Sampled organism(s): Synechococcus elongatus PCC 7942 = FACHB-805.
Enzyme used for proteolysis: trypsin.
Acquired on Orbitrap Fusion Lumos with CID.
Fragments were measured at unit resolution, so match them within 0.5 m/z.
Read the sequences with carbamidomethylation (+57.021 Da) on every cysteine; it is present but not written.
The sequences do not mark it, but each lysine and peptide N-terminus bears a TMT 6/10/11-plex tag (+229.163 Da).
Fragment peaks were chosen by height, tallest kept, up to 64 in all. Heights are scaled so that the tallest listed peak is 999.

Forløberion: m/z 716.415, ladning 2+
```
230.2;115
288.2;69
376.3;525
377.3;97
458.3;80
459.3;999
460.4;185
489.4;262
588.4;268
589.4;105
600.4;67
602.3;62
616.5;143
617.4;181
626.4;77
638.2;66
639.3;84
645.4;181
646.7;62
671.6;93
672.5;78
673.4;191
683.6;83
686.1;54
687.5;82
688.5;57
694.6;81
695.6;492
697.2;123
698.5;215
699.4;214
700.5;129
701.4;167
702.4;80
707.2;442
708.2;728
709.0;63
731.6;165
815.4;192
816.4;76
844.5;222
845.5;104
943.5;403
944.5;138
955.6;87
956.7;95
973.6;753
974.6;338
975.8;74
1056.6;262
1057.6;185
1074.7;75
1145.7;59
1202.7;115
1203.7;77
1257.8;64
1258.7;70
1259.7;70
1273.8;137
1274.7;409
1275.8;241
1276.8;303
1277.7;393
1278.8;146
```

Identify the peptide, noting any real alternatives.
* GGDELNQIK [very strong]

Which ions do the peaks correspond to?
376.3: y1, 377.3: y1 M+1, 459.3: b3, 460.4: b3 M+1, 489.4: y2, 588.4: b4, 589.4: b4 M+1, 600.4: y3-NH3, 617.4: y3, 673.4: a5, 701.4: b5, 702.4: b5 M+1, 707.2: precursor-H2O(2+), 731.6: y4, 815.4: b6, 816.4: b6 M+1, 844.5: y5, 845.5: y5 M+1, 943.5: b7, 944.5: b7 M+1, 955.6: y6-H2O, 973.6: y6, 974.6: y6 M+1, 1056.6: b8, 1057.6: b8 M+1, 1145.7: y8

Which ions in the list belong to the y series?
y1, y2, y3, y4, y5, y6 and y8.

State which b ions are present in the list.
b3, b4, b5, b6, b7 and b8.

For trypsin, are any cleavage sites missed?
It has none.

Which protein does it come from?
Glucose/Sorbosone dehydrogenase domain-containing protein (Synpcc7942_1791, Q31M98), residues 275 to 283.